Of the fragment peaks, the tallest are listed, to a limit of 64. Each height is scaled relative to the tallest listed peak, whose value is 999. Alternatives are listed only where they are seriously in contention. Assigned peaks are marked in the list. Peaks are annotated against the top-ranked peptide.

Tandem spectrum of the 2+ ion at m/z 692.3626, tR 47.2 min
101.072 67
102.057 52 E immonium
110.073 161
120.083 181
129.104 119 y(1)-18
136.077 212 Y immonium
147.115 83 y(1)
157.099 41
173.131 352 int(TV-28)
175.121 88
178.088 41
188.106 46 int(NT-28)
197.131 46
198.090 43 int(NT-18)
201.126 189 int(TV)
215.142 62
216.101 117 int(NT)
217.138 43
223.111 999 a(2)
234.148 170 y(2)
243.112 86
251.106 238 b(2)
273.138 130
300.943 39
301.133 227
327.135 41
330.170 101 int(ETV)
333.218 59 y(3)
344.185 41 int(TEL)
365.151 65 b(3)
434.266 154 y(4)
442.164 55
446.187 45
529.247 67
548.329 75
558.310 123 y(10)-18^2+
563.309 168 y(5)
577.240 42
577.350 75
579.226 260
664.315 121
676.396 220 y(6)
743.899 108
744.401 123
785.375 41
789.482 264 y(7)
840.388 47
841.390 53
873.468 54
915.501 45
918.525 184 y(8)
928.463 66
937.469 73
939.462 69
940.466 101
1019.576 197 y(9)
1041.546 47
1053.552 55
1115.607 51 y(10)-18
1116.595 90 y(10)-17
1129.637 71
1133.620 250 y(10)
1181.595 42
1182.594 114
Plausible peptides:
  SYNTELLETVSK	confident
Modified residues: none; Molecular formula: C60H98N14O23; Calculated monoisotopic mass: 1382.6929 Da; Error: +12.8 ppm; Bond coverage: 10 of 11; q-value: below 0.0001

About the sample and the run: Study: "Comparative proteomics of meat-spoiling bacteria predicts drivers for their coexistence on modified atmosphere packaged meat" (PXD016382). Sample conditions: material: bacterial cells; medium: meat simulation medium; time: exponential growth phase. Digestion: trypsin. The peptide ions were fragmented by HCD; the mass spectrometer was Q Exactive HF-X.